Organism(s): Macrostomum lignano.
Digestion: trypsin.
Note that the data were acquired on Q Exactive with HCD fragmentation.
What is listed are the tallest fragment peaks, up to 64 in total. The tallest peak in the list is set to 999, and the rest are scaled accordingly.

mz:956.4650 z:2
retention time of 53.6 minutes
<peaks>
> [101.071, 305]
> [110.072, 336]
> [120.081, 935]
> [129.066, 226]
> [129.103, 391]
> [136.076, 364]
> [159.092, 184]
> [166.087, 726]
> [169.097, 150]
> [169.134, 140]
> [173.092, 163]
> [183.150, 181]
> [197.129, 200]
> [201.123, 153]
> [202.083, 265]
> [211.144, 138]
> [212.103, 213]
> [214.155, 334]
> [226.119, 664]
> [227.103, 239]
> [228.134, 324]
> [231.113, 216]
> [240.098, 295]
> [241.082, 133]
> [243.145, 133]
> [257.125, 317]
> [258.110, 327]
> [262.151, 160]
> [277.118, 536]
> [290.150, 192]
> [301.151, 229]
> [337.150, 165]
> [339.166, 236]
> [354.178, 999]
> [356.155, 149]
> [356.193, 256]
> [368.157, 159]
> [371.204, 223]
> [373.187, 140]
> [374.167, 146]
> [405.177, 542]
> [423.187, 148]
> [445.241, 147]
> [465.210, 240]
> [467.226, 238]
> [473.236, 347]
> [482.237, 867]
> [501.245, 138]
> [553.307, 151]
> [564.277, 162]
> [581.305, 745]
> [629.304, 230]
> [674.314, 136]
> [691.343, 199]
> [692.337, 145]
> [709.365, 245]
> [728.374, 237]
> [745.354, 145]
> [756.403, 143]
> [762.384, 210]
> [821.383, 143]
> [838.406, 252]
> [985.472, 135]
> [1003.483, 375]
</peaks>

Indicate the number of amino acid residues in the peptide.
Length: 17 residues.

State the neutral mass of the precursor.
Computed: 1910.915 Da. Method: (m/z − 1.00728) × 2.

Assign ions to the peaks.
internal-PQQ = 354.18, imm(F) = 120.08, internal-PQQQ = 482.24, internal-PQQQV = 581.31, y1 = 166.09, y3-H2O = 405.18, y2-H2O = 277.12, y8 = 1003.48, b5 = 473.24, imm(Q) = 101.07, internal-QQV = 356.19, internal-PQQQVQ = 709.37, internal-SNV = 301.15, b8 = 762.38, b7 = 691.34, internal-FAA = 290.15, b2 = 173.09, b4-H2O = 356.16, y3 = 423.19, a5 = 445.24, b4 = 374.17, b8-NH3 = 745.35, internal-FPQ = 373.19, internal-FPQQ = 501.25, b7-NH3 = 674.31, y8-H2O = 985.47

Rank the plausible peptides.
ATSNVFAAFPQQQVQEF
Match confidence: 99%
Not ruled out: none found

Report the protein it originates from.
Uncharacterized protein (BOX15_Mlig010589g1, A0A267DI56), residues 16 to 32; it is shared, with other genes numbering 2.

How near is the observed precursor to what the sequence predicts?
The theoretical value, m/z 956.4654, yields a relative error of -0.4 ppm.